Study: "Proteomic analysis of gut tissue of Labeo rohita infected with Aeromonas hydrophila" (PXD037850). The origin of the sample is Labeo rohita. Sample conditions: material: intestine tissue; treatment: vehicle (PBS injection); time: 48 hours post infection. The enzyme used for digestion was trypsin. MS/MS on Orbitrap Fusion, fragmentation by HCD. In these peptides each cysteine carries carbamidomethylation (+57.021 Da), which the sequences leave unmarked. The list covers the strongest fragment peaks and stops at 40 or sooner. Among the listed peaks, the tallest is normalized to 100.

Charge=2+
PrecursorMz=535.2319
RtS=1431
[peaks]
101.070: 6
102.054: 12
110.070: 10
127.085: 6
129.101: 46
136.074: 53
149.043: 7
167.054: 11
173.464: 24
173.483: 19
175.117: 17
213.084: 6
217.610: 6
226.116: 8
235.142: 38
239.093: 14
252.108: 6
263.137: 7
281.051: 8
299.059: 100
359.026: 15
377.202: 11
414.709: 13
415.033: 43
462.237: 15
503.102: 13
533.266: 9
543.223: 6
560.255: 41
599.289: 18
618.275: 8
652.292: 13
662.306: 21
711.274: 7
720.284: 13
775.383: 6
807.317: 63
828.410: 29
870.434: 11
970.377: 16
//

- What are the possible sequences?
  VYSCPQCR
P(correct): 99%

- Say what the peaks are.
  y6: 807.317
imm Y: 136.074
y4: 560.255
a2: 235.142
y1: 175.117
y7: 970.377
y5: 720.284
b2: 263.137
imm Q: 101.070